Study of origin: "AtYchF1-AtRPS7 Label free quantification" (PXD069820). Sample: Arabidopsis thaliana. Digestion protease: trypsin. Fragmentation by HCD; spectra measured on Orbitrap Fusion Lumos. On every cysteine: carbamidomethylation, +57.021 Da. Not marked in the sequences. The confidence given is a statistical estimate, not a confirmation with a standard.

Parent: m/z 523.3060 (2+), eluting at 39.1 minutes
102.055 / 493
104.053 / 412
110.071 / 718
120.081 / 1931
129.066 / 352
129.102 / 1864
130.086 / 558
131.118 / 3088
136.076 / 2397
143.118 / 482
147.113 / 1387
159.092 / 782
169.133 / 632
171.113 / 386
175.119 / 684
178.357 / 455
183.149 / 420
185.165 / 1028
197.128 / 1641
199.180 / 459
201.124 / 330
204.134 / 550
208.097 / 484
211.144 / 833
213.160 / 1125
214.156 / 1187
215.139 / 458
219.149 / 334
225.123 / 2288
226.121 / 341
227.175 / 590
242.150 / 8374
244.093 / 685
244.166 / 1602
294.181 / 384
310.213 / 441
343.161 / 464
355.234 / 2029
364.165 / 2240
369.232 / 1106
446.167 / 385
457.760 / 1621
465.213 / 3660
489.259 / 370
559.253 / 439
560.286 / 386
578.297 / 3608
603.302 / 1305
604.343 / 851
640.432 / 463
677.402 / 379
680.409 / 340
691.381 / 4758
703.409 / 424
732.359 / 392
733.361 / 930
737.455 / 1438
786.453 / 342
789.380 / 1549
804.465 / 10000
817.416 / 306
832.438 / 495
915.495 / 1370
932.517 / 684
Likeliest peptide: LQLLLTCGK
Probability correct: 0.99
Modified residues: only the fixed ones
Formula: C46H84N12O13S
Theoretical neutral mass: 1044.6002 Da
Error: -2.6 ppm
Intensity explained: 61%
Backbone bonds with an ion: 8 of 8
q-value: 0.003
Peptide ends: one end was not made by the enzyme
Residues the ladder does not order: none
Fragment ions:
y1	147.11
y2	204.13
y3	364.17
y4	465.21
y5	578.30
y6	691.38
y7	804.47
y8	932.52
b2	242.15
b3	355.23
y1-H2O	129.10
y1-NH3	130.09
y5-H2O	560.29
y7-H2O	786.45
y8-NH3	915.50
y8-H2O++	457.76
b2-NH3	225.12
a2	214.16
int LT-H2O	197.13
int LL-CO	199.18
int LT	215.14
int LL	227.18